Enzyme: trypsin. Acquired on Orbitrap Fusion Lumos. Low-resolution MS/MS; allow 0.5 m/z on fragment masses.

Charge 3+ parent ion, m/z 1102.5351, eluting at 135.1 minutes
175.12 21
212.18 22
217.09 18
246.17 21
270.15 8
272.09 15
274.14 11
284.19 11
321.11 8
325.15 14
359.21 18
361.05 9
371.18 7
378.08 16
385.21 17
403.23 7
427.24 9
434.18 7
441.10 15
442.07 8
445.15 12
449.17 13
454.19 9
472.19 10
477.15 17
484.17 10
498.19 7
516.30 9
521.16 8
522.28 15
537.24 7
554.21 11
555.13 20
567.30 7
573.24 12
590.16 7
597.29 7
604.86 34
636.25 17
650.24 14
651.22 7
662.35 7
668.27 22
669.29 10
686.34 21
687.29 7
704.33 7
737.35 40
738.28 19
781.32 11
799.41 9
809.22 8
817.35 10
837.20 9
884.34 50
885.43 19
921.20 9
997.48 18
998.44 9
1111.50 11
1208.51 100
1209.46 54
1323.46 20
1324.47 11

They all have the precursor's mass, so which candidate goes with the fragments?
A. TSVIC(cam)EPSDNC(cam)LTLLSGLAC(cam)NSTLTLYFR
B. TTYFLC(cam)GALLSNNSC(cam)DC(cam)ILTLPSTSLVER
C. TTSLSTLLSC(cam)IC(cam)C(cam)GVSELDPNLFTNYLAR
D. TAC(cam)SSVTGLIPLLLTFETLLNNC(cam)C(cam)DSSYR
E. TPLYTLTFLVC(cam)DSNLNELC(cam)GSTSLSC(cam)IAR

C, that is, TTSLSTLLSC(cam)IC(cam)C(cam)GVSELDPNLFTNYLAR.

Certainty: high, 99%
Annotated peaks:
m/z 175.12: y_1
m/z 246.17: y_2
m/z 359.21: y_3
m/z 522.28: y_4
m/z 636.25: y_5
m/z 737.35: y_6
m/z 884.34: y_7
m/z 997.48: y_8
m/z 1111.50: y_9
m/z 1208.51: y_10
m/z 604.86: y_10^2+
m/z 662.35: y_11^2+
m/z 403.23: b_4
m/z 704.33: b_7
m/z 817.35: b_8
m/z 272.09: b_3-H2O
m/z 385.21: b_4-H2O
m/z 472.19: b_5-H2O
m/z 573.24: b_6-H2O
m/z 686.34: b_7-H2O
m/z 799.41: b_8-H2O
m/z 687.29: b_7-H2O isotope
m/z 738.28: y_6 isotope
m/z 885.43: y_7 isotope
m/z 998.44: y_8 isotope
m/z 1209.46: y_10 isotope